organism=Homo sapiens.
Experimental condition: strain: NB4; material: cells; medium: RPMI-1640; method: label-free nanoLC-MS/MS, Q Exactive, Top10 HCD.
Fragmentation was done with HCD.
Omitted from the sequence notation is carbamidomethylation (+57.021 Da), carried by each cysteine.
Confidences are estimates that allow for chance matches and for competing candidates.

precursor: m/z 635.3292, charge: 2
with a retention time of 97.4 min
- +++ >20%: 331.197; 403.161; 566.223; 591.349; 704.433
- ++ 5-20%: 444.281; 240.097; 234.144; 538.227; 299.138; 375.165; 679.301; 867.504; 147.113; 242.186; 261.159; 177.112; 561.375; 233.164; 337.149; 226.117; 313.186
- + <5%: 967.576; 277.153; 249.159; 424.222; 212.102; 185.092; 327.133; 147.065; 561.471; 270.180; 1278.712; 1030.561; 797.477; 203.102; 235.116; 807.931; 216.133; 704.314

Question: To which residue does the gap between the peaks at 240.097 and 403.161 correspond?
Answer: Gap of 163.064 observed, consistent with residue mass 163.063 for tyrosine (Y).

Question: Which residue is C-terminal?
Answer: Lysine (K)

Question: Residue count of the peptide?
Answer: Residues: 10.

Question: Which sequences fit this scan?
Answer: {"(-17.03)-QQYYIFIPSK": "99%"}

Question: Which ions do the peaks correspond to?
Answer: 331.197: y3 | 403.161: b3 | 566.223: b4 | 591.349: y5 | 704.433: y6 | 444.281: y4 | 240.097: b2 | 234.144: y2 | 538.227: a4 | 299.138: int YY-CO | 375.165: a3 | 679.301: b5 | 867.504: y7 | 147.113: y1 | 261.159: int IF | 233.164: int IF-CO | 313.186: y3-H2O | 277.153: int YI | 249.159: int YI-CO | 424.222: int YIF | 212.102: a2 | 185.092: int PS | 327.133: int YY | 1030.561: y8 | 216.133: y2-H2O

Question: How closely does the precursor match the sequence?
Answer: By calculation the m/z is 635.3293, which means an error of -0.2 ppm.

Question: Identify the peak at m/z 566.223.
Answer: Peak m/z 566.223 -> b4: the first 4 residues (QQYY), charge 1+.